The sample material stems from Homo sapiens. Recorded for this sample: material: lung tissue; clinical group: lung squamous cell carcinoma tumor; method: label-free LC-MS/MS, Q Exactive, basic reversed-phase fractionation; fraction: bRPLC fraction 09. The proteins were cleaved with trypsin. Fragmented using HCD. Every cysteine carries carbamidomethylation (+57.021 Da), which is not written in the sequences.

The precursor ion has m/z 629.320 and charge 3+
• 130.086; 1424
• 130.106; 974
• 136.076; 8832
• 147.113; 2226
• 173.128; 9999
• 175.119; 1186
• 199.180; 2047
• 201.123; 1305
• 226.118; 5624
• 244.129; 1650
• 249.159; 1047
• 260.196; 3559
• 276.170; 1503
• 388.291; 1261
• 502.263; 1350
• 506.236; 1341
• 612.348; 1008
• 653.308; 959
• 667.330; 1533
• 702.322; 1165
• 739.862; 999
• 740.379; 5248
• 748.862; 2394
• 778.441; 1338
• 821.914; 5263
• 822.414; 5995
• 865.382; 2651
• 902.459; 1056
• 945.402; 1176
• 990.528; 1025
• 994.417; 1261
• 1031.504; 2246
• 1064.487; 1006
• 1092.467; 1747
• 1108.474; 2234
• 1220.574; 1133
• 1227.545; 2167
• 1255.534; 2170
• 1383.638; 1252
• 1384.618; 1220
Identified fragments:
y1-NH3 130.086
imm. Y 136.076
y1 147.113
b2-H2O 226.118
b2 244.129
y2 260.196
internal FK 276.170
y3 388.291
internal YGER 506.236
y12++ 740.379
y6 778.441
y13++ 821.914
y13++ 13C 822.414
y8 990.528
What it could be: {"(carb)-SIYGERFPDENFKLK": "near certain"}
Mods: carbamylation on the N-terminus
Elemental formula: C86H128N22O26
Bonds covered: 7 of 14
Source protein: Peptidyl-prolyl cis-trans isomerase B (PPIB, P23284)
Neutral mass: 1884.938 Da